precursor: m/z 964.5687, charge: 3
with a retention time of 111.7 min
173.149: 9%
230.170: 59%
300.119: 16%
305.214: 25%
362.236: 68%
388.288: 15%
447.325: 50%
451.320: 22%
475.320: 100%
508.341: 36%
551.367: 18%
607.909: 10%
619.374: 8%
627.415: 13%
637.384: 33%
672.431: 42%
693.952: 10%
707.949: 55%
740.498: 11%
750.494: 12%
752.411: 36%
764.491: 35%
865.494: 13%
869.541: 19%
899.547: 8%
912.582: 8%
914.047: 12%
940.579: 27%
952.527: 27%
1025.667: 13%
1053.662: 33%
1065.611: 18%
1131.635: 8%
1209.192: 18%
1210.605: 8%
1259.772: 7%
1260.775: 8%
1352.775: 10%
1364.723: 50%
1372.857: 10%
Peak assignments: 300.119 int(PSD), 305.214 cleaved tag, 362.236 b1, 447.325 a2, 451.320 y1, 475.320 b2, 508.341 y2, 551.367 b5^2+, 607.909 b6^2+, 619.374 y3-H2O, 627.415 int(PPK[TMTpro]), 637.384 y3, 672.431 b7^2+, 707.949 b8^2+, 740.498 int(IPPK[TMTpro]), 752.411 y4, 764.491 b9^2+, 865.494 y5, 869.541 int(PPK[TMTpro]IE), 914.047 b12^2+, 940.579 int(PPK[TMTpro]IEA), 952.527 y6, 1065.611 y7, 1209.192 y17^2+, 1364.723 y10
Leading candidate: [TMTpro]-GIPPK[TMTpro]IEALPSDISIDEGK[TMTpro] 99%
Monoisotopic mass: 2890.6837 Da
Share of listed intensity explained: 78%
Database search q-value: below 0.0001
Source protein: Titin (TTN, Q8WZ42)

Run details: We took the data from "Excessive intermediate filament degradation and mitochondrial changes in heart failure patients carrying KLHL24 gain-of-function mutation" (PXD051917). The specimen is from Homo sapiens. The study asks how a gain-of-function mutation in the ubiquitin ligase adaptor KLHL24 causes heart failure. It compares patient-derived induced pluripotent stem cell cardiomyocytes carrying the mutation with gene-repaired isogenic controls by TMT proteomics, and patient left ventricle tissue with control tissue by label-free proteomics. Peptides were produced with trypsin as the protease. Data were collected with HCD fragmentation on Orbitrap Exploris 480.